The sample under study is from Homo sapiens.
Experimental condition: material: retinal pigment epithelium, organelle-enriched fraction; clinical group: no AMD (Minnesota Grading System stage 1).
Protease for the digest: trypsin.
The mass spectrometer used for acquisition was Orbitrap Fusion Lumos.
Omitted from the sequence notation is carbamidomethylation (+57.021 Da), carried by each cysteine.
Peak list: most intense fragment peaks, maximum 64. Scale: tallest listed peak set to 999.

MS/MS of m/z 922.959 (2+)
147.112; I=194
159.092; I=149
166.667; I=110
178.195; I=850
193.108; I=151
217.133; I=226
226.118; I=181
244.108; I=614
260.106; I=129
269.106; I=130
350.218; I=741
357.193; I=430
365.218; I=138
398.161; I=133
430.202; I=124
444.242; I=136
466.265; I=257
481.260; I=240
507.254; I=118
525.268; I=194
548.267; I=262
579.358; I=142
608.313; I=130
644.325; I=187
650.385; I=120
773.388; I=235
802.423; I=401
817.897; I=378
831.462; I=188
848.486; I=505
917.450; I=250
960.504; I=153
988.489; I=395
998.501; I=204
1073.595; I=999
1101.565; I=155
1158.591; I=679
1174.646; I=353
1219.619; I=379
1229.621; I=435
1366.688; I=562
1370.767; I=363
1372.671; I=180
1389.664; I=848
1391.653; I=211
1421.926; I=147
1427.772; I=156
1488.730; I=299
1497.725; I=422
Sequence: WGLVCAGLADMARPAEK
Assignment confidence: 99%
Alternative assignments: none
Mods: only the fixed ones | Chemical formula: C80H129N23O23S2 | Calculated mass: 1843.9073 Da | Backbone bonds with an ion: 11 of 16 | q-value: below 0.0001 | Residues whose order the peaks leave open: W1-G2, M11-R13, P14-E16
Peak assignments: 147.112: y1, 444.242: y4, 802.423: y7, 917.450: y8, 988.489: y9, 1101.565: y10, 1158.591: y11, 1229.621: y12, 1389.664: y13, 1488.730: y14, 244.108: b2, 357.193: b3, 159.092: imm. W
Another precursor seems to contribute: FPSSGPVTPQPTALTFAK (2+), giving 365.218: y3, 466.265: y4, 650.385: y6, 773.388: b8, 848.486: y8, 1073.595: y10, 1174.646: y11, 1370.767: y13